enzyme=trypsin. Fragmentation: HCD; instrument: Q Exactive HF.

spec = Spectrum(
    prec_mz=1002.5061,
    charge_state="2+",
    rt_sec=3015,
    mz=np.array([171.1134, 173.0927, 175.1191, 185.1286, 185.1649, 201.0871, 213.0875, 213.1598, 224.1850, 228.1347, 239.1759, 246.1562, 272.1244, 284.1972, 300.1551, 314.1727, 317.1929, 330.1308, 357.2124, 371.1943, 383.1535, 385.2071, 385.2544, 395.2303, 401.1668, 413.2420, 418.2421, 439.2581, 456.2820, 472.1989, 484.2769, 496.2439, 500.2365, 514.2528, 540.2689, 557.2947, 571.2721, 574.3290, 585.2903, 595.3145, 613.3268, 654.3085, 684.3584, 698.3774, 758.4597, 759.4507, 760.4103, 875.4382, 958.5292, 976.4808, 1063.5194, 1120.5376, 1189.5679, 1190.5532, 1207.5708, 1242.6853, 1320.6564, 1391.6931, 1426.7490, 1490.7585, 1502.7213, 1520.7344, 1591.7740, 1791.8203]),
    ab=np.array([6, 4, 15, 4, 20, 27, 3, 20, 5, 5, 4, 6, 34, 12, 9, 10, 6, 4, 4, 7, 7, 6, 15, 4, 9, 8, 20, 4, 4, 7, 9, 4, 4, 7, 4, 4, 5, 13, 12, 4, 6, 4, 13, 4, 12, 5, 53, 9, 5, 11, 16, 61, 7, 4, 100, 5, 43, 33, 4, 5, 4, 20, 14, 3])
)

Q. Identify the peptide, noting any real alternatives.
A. {"LVAEAEALSGSTDWGVTAAR": "very strong"}

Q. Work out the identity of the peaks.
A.
mz,ion
175.12,y1
246.16,y2
317.19,y3
418.24,y4
574.33,y6
760.41,y7
875.44,y8
976.48,y9
1063.52,y10
1120.54,y11
1207.57,y12
1320.66,y13
1391.69,y14
1520.73,y15
1591.77,y16
213.16,b2
284.20,b3
413.24,b4
484.28,b5
684.36,b7
1189.57,y12-H2O
1190.55,y12-NH3
1502.72,y15-H2O
395.23,b4-H2O
595.31,b6-H2O
185.16,a2
456.28,a5
171.11,int. VA
173.09,int. TA
185.13,int. AL
201.09,int. AE
272.12,int. AEA
300.16,int. VAE
314.17,int. EAL
330.13,int. EAE
371.19,int. VAEA
385.21,int. AEAL
401.17,int. AEAE